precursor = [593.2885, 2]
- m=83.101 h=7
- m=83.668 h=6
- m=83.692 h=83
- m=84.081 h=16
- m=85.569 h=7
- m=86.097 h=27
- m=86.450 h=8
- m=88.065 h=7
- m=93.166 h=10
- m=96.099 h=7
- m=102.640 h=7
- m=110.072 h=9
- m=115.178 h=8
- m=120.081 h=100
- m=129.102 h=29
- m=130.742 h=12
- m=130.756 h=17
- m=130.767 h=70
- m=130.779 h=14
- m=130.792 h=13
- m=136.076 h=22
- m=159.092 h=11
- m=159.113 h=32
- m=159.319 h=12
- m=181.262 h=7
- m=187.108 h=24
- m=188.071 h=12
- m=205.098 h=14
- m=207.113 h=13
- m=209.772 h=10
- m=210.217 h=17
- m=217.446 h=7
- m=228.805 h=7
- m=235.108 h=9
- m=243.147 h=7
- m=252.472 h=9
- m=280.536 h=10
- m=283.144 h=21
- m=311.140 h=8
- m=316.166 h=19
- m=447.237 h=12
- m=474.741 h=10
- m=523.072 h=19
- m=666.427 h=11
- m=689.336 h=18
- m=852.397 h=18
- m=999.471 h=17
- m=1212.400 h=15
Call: VSFYNQNKW
Estimated probability: 0.99
Not ruled out: none
Elemental formula: C56H76N14O15; Calculated monoisotopic mass: 1184.5615 Da; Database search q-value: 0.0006; Taxon: Homo sapiens; Order taken from the database: V1-S2, N5-Q6, N7-K8
Peak annotations:
- m=83.101 h=7 (?)
- m=83.668 h=6 (?)
- m=83.692 h=83 (?)
- m=84.081 h=16 (immonium K-NH3)
- m=85.569 h=7 (?)
- m=86.097 h=27 (?)
- m=86.450 h=8 (?)
- m=88.065 h=7 (?)
- m=93.166 h=10 (?)
- m=96.099 h=7 (?)
- m=102.640 h=7 (?)
- m=110.072 h=9 (?)
- m=115.178 h=8 (?)
- m=120.081 h=100 (immonium F)
- m=129.102 h=29 (?)
- m=130.742 h=12 (?)
- m=130.756 h=17 (?)
- m=130.767 h=70 (?)
- m=130.779 h=14 (?)
- m=130.792 h=13 (?)
- m=136.076 h=22 (immonium Y)
- m=159.092 h=11 (immonium W)
- m=159.113 h=32 (a2)
- m=159.319 h=12 (?)
- m=181.262 h=7 (?)
- m=187.108 h=24 (b2)
- m=188.071 h=12 (?)
- m=205.098 h=14 (y1)
- m=207.113 h=13 (?)
- m=209.772 h=10 (?)
- m=210.217 h=17 (?)
- m=217.446 h=7 (?)
- m=228.805 h=7 (?)
- m=235.108 h=9 (?)
- m=243.147 h=7 (?)
- m=252.472 h=9 (?)
- m=280.536 h=10 (?)
- m=283.144 h=21 (?)
- m=311.140 h=8 (?)
- m=316.166 h=19 (b3-H2O)
- m=447.237 h=12 (y3)
- m=474.741 h=10 (?)
- m=523.072 h=19 (?)
- m=666.427 h=11 (?)
- m=689.336 h=18 (y5)
- m=852.397 h=18 (y6)
- m=999.471 h=17 (y7)
- m=1212.400 h=15 (?)

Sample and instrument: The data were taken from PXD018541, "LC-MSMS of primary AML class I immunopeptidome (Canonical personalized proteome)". The sample under study is from Homo sapiens. Sample preparation did not include digestion with a protease. The experiment used Q Exactive HF as its mass spectrometer.